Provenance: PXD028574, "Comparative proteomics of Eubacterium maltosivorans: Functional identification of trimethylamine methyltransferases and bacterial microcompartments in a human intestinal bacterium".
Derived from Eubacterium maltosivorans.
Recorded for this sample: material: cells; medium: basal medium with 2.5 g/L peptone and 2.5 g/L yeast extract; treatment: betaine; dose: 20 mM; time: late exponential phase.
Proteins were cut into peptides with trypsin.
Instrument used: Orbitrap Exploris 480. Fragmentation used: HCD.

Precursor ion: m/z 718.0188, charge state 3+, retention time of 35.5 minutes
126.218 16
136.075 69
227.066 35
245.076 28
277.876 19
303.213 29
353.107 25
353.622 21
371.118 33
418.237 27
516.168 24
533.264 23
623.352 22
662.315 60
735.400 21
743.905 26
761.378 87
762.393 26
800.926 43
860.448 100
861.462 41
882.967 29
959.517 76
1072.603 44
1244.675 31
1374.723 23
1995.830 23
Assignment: EDGSYNIETALVVVEDDRK
How sure: firm
Elemental formula: C91H146N24O36
Error: +0.7 ppm
Matched intensity: 73%
Bond coverage: 12 of 18
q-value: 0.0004
Order not fixed by the main ion series: E1-D2, G3-Y5, I7-E8, T9-A10, R18-K19
Marked peaks:
* 136.08 = imm(Y)
* 227.07 = b2-H2O
* 245.08 = b2
* 303.21 = y2
* 371.12 = b4-H2O
* 418.24 = y3
* 533.26 = y4
* 662.32 = y5
* 735.40 = y13-NH3(2+)
* 743.91 = y13(2+)
* 761.38 = y6
* 800.93 = y14(2+)
* 860.45 = y7
* 959.52 = y8
* 1072.60 = y9
* 1244.68 = y11